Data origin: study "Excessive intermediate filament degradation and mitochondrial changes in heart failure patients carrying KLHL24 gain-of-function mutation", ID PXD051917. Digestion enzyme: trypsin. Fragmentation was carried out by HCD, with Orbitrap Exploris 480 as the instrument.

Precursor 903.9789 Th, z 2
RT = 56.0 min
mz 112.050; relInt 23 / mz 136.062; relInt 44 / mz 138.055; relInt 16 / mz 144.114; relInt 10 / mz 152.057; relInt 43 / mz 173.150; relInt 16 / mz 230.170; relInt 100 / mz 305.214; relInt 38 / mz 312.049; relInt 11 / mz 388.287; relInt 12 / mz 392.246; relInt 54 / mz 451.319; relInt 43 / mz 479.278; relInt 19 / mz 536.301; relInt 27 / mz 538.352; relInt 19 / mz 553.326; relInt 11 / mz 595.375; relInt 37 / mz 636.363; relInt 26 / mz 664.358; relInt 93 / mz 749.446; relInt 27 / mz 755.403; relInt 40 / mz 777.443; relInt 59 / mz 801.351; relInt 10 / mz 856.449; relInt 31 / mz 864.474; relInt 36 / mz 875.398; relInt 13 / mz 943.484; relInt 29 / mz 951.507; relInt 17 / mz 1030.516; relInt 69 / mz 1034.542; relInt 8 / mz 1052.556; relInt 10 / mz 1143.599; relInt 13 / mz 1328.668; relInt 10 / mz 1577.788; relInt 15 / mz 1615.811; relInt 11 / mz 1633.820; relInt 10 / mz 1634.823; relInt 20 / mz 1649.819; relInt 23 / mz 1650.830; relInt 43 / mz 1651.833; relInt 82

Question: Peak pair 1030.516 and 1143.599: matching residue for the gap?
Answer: The residue matching the gap of 113.083 is leucine or isoleucine (L/I), residue mass 113.084.

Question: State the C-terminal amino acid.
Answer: Lysine (K)

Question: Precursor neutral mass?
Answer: The value is 1805.943 Da, the product of (m/z − 1.00728) and 2.

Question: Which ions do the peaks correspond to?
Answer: 305.214 [cleaved tag]; 392.246 [b1]; 451.319 [y1]; 479.278 [b2]; 536.301 [b3]; 538.352 [y2]; 595.375 [y3]; 636.363 [a4]; 664.358 [b4]; 749.446 [a5]; 755.403 [y4]; 777.443 [b5]; 856.449 [y5]; 864.474 [b6]; 943.484 [y6]; 951.507 [b7]; 1030.516 [y7]; 1034.542 [b8-H2O]; 1052.556 [b8]; 1143.599 [y8]; 1328.668 [y10]

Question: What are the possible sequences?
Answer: {"(+304.21)-SSGQISSTC(+57.02)GSK(+304.21)": "99%"}

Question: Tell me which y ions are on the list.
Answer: y1, y2, y3, y4, y5, y6, y7, y8 and y10.